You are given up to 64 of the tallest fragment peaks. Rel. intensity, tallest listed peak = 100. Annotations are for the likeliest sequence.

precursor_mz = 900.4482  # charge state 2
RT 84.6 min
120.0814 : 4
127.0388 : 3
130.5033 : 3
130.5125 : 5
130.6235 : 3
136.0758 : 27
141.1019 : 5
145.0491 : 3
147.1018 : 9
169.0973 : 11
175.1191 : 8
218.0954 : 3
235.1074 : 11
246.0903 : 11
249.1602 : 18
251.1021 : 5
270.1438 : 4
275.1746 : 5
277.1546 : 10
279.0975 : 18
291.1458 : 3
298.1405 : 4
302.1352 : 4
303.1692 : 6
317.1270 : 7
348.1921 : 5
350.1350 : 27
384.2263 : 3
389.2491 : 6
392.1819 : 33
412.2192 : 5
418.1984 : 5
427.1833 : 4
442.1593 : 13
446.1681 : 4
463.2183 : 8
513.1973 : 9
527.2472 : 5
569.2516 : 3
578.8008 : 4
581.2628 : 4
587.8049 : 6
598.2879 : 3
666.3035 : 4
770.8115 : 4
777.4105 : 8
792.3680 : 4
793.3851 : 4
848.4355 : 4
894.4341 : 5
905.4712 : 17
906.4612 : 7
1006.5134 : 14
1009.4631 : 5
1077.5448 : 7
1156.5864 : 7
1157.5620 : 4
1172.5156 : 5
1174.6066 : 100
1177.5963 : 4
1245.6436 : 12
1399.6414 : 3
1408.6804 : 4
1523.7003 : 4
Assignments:
m/z 1174.6066: y12
m/z 392.1819: b3
m/z 136.0758: imm Y
m/z 350.1350: int DYA
m/z 249.1602: a2
m/z 279.0975: int YD
m/z 905.4712: y9
m/z 1006.5134: y10
m/z 442.1593: int YDY
m/z 1245.6436: y13
m/z 235.1074: int YA
m/z 169.0973: int AP
m/z 277.1546: b2
m/z 513.1973: int YDYA
m/z 777.4105: y7
m/z 175.1191: y1
m/z 1077.5448: y11
m/z 1156.5864: y12-H2O
m/z 587.8049: y12²⁺
m/z 389.2491: y3
m/z 251.1021: int YD-CO
m/z 141.1019: int AP-CO
m/z 270.1438: int PAT
m/z 578.8008: y12-H2O²⁺
m/z 302.1352: int TAE
m/z 848.4355: y8
m/z 1157.5620: y12-NH3
Best match: LYDYAPATGASTAEITR (almost certain, 99%)
Modified residues: none
Precursor error: +4.5 ppm
Intensity explained: 70%
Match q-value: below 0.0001
Precursor neutral mass: 1798.882 Da
Residues the ladder does not order: L1-Y2, S11-E14, I15-T16

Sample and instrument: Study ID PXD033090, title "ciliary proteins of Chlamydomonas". Species sampled: Chlamydomonas reinhardtii. Experimental condition: strain: 21gr (CC-1690, mt+); genotype: wild type; material: cilia. Proteins were cut into peptides with trypsin. Acquired on Q Exactive HF with HCD.